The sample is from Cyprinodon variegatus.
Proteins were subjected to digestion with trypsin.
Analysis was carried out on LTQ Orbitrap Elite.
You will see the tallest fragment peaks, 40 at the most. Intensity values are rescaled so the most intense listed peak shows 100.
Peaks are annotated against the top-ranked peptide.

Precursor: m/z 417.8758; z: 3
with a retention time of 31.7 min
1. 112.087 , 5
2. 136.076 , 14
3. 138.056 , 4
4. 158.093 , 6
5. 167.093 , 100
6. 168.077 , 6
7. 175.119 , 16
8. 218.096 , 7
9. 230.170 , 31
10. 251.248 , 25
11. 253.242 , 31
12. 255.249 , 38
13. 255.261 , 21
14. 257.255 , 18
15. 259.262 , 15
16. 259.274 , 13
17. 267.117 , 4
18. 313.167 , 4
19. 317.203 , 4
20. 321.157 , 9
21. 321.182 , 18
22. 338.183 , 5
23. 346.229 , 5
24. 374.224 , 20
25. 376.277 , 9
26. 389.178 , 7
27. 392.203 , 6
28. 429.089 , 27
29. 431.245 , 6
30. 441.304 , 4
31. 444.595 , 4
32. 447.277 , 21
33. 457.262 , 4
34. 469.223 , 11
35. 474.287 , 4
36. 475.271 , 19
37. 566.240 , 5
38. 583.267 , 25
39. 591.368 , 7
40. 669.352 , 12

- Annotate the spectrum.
  175.119 = y1; 338.183 = y2; 469.223 = y3; 583.267 = y4; 389.178 = y5++; 317.203 = b1; 374.224 = b2; 475.271 = b3; 669.352 = b4; 392.203 = b5++; 158.093 = y1-NH3; 321.157 = y2-NH3; 566.240 = y4-NH3; 457.262 = b3-H2O; 346.229 = a2; 447.277 = a3; 112.087 = R-NH3 immonium; 136.076 = Y immonium; 230.170 = whole tag

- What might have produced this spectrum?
  (tmt)-SGTH(cam)NMYR
Confidence in the match: probable

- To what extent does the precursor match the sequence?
  Referenced to the computed m/z of 417.8749, the error is +2.1 ppm.